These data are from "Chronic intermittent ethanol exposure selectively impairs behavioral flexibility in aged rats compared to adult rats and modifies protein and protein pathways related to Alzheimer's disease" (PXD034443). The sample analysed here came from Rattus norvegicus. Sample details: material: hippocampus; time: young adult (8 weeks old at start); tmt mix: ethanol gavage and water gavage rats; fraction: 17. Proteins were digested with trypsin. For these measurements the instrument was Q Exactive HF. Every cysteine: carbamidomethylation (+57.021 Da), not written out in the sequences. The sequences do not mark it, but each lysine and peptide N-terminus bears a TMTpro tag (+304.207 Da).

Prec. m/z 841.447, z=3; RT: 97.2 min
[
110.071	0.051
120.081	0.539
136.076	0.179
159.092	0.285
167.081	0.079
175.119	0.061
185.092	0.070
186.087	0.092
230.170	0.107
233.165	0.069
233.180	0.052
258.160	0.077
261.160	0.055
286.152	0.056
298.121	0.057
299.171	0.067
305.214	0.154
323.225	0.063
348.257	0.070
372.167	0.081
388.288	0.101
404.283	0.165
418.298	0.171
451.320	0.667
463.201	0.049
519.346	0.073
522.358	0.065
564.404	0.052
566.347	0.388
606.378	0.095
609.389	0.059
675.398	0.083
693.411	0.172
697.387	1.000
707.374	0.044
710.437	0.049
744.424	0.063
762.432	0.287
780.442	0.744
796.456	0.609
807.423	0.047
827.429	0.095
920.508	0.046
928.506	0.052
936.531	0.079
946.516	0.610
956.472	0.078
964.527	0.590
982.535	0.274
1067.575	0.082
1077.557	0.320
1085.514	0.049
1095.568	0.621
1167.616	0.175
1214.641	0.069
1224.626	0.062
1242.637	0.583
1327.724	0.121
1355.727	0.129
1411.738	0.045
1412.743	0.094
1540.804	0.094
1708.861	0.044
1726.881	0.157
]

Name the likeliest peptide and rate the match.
{"LTSSSPSMFIGQWVMDK": "confident, 99%"}

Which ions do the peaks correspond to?
ion	m/z
y3	697.39
b5	780.44
y1	451.32
b8	1095.57
b7-H2O	946.52
y4	796.46
b7	964.53
b9	1242.64
imm. F	120.08
y2	566.35
b8-H2O	1077.56
b5-H2O	762.43
imm. W	159.09
y5	982.54
y7	1167.62
b4	693.41
b1	418.30
b13	1726.88
tag ion	305.21
b10	1355.73
a10	1327.72
b3	606.38
b12	1540.80
b11	1412.74
GQ internal	186.09
b4-H2O	675.40
a8	1067.58
GQW internal	372.17
SP-H2O internal	167.08
a7	936.53
b2	519.35
SP internal	185.09
FI-CO internal	233.17
a9	1214.64
IGQ internal	299.17
b9-H2O	1224.63
FI internal	261.16
PSMF internal	463.20
b13-H2O	1708.86

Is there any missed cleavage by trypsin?
It has none.

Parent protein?
Alsin (Als2, P0C5Y8), residues 1137 to 1153.

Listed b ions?
b1, b2, b3, b4, b5, b7, b8, b9, b10, b11, b12 and b13.

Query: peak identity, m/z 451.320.
That peak, m/z 451.320, is y1: the last residue (K), charge 1+.